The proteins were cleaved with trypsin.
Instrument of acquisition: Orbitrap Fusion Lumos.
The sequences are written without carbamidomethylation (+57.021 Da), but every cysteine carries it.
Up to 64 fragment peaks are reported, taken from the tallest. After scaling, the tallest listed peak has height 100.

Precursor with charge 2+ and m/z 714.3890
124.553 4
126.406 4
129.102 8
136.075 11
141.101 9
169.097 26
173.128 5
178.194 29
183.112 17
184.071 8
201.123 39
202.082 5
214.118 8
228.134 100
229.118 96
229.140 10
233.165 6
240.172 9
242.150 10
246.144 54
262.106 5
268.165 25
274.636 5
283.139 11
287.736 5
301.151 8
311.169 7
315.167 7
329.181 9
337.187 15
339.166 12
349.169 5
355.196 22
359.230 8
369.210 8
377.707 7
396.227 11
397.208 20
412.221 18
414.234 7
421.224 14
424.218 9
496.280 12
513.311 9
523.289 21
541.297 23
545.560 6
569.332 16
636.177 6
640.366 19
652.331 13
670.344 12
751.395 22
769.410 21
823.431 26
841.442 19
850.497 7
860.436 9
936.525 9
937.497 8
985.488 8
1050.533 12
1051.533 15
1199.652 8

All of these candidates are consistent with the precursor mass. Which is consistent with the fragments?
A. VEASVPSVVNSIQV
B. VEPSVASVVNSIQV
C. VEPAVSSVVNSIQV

Option: C; peptide: VEPAVSSVVNSIQV. Per candidate, the matched b and y ions number 6 for A, 6 for B and 8 for C.

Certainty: secure
Assigned peaks:
228.134: y2-H2O
229.118: b2
246.144: y2
201.123: a2
268.165: internal-PAV
541.297: internal-PAVSSV
751.395: b8-H2O
355.196: internal-PAVS
769.410: b8
397.208: b4
1051.533: b11-H2O
652.331: b7-H2O
496.280: b5
670.344: b7
283.139: internal-VNS-H2O
229.140: y2-H2O M+1
329.181: internal-SIQ
301.151: internal-VNS
359.230: y3
1199.652: y12
315.167: internal-NSI
311.169: internal-SIQ-H2O
414.234: internal-VNSI